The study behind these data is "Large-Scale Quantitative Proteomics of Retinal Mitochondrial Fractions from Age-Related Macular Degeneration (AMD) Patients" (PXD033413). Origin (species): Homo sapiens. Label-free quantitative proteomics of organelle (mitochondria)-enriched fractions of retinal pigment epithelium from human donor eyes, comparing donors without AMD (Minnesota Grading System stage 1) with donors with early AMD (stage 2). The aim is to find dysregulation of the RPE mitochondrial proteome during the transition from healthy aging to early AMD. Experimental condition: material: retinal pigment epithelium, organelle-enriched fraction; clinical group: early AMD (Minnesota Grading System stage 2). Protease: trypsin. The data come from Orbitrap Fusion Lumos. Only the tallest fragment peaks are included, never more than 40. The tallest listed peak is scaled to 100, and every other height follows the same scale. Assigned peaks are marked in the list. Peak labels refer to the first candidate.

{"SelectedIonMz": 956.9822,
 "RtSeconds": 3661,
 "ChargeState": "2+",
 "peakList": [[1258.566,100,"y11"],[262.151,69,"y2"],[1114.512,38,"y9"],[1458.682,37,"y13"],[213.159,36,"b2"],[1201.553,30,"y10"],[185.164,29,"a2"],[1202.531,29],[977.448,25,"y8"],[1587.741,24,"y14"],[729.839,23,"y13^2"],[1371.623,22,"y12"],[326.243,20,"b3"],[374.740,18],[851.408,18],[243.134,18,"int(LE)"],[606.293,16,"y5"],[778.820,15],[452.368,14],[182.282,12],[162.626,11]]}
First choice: VLLESIGSHEELTQDSR (confidence 0.99)
PTMs: none
Calculated mass: 1911.9538 Da
Mass error: -2.1 ppm
Explained intensity: 80%
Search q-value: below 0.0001
From protein: Receptor-type tyrosine-protein phosphatase eta (PTPRJ, Q12913)
Residues: 238-254
Taxon: Homo sapiens
Order taken from the database: V1-L2, E10-L12, T13-D15, S16-R17